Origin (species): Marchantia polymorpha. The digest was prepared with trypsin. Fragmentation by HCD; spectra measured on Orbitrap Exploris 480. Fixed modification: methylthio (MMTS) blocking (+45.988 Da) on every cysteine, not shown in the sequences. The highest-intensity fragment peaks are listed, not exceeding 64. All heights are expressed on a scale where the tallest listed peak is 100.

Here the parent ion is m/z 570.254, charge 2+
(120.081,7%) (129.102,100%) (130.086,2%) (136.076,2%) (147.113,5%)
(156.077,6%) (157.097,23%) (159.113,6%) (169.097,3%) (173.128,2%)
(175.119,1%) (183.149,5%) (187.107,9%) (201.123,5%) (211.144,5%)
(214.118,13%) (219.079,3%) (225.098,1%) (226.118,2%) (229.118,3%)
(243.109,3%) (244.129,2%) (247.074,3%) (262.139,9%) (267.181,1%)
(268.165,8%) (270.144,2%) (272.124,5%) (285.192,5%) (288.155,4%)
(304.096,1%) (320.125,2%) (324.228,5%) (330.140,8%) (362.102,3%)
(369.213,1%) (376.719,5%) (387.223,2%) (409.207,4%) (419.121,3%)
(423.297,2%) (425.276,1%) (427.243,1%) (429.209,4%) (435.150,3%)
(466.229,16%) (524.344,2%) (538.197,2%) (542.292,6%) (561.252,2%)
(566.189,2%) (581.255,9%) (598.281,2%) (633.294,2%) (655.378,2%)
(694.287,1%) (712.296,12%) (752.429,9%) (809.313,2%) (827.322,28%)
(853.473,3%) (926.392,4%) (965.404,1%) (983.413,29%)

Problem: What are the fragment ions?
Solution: 120.081 [Imm-F], 129.102 [a2], 130.086 [y1-NH3], 147.113 [y1], 157.097 [b2], 214.118 [b3], 219.079 [int(DM-CO)], 244.129 [y2-H2O], 247.074 [int(DM)], 262.139 [y2], 272.124 [int(GVD)], 304.096 [int(MDG)], 320.125 [int(DGF)], 362.102 [int(DMD)], 409.207 [y3], 419.121 [int(DMDG)], 435.150 [int(DGFD)], 466.229 [y4], 561.252 [parent-H2O++], 581.255 [y5], 694.287 [y6-H2O], 712.296 [y6], 809.313 [y7-H2O], 827.322 [y7], 926.392 [y8], 965.404 [y9-H2O], 983.413 [y9]

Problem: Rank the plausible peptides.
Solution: GVGVDMDGFDK
Posterior probability: 99%

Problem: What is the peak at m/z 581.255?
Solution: m/z 581.255 is assigned as y5, that is, the last 5 residues (DGFDK), charge 1+.